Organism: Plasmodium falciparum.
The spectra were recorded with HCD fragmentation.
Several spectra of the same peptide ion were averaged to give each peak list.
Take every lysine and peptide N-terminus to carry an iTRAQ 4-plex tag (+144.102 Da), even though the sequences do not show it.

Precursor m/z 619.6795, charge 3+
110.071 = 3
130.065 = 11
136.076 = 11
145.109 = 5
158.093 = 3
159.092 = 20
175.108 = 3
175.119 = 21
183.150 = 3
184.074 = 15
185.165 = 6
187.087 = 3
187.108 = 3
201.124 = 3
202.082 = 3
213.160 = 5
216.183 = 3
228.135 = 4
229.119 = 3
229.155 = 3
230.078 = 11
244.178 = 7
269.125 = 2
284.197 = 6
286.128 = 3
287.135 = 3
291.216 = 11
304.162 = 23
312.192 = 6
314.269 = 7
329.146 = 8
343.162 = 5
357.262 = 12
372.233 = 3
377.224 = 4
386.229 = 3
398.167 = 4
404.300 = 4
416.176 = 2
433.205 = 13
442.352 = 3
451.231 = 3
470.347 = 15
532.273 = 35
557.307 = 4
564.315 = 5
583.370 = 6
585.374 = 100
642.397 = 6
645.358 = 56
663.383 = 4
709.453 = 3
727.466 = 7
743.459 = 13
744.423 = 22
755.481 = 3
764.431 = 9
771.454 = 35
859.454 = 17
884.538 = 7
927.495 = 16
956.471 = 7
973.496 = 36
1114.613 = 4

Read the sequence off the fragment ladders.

Precursor (3+) at m/z 619.6795: neutral mass 1856.017 Da.

y ions: C-terminus first, starting mass water plus a proton (19.018):
y1 175.119: +156.101 = R
y2 304.162: +129.043 = E
y3 433.205: +129.043 = E
y4 532.273: +99.068 = V
y5 645.358: +113.085 = L/I
y6 744.423: +99.065 = V
y7 859.454: +115.031 = D
y8 973.496: +114.042 = N
From the final y ion to the whole peptide (MH+): 883.53 = a gap (residues unknown)

b-ion series, N-terminus onward, starting at 1.007 (a proton):
b1 244.178: +243.171 = V with the terminal +144.10
b2 357.262: +113.084 = L/I
b3 470.347: +113.085 = L/I
b4 585.374: +115.027 = D
b5 771.454: +186.080 = W
b6 884.538: +113.084 = L/I

The matching peptide is VLLDWINDVLVEER; 1856.017 Da is its calculated mass. The steps do not tell L from I, so the letters chosen there are not shown by the ladders.

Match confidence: very strong
Peak annotations: 175.119 [y1], 304.162 [y2], 433.205 [y3], 532.273 [y4], 645.358 [y5], 744.423 [y6], 859.454 [y7], 973.496 [y8], 244.178 [b1], 357.262 [b2], 470.347 [b3], 585.374 [b4], 771.454 [b5], 884.538 [b6], 158.093 [y1-17], 287.135 [y2-17], 416.176 [y3-17], 956.471 [y8-17], 216.183 [a1], 442.352 [a3], 743.459 [a5], 185.165 [int. VL-28], 201.124 [int. LD-28], 202.082 [int. ND-28], 213.160 [int. VL], 228.135 [int. IN], 229.119 [int. LD], 230.078 [int. ND], 329.146 [int. NDV], 343.162 [int. IND], 159.092 [imm(W)], 145.109 [whole tag]